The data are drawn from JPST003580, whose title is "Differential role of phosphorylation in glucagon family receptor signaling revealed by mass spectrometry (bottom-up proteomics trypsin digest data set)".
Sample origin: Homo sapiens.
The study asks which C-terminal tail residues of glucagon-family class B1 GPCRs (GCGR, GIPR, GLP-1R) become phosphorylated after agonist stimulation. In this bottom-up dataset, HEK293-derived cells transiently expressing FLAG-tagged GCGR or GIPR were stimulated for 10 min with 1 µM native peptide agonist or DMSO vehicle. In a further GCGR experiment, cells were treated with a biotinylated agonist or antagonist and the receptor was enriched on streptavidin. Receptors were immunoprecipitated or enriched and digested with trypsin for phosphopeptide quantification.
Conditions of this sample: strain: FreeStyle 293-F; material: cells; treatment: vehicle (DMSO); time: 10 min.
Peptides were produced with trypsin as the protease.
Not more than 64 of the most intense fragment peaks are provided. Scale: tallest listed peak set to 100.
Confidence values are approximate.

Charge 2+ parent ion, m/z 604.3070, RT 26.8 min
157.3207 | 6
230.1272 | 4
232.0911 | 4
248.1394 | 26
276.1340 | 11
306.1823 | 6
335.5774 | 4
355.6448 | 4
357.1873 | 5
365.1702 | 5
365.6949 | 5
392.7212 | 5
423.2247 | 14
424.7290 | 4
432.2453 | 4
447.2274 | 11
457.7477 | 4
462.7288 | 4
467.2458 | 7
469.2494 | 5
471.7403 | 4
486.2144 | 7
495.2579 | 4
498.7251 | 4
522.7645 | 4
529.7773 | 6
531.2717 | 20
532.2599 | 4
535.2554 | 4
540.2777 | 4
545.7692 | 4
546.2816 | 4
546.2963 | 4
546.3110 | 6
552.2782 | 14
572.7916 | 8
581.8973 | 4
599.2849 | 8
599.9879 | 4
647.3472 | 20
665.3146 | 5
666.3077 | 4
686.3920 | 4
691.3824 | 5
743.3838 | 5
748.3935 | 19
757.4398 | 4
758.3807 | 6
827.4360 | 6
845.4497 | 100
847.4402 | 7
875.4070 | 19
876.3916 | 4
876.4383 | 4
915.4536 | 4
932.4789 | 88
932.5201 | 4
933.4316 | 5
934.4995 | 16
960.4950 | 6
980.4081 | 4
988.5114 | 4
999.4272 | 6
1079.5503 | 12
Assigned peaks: 447.2274 [y4], 546.2963 [y5 +V], 647.3472 [y6 +T], 748.3935 [y7 +T], 845.4497 [y8 +P], 423.2247 [y8++], 932.4789 [y9 +S], 1079.5503 [y10 +F], 540.2777 [y10++], 276.1340 [b2 +(+57.02)-AF], 365.6949 [y7-H2O++], 827.4360 [y8-H2O], 915.4536 [y9-NH3], 531.2717 [y10-H2O++], 248.1394 [a2]
Proposed peptide: (+57.02)-AFSPTTVNTGR [highly likely, 85%]
Calculated mass: 1206.5993 Da | Mass error: +0.1 ppm | Share of listed intensity explained: 55% | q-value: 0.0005 | Species: Homo sapiens | Measured neutral mass: 1206.599 Da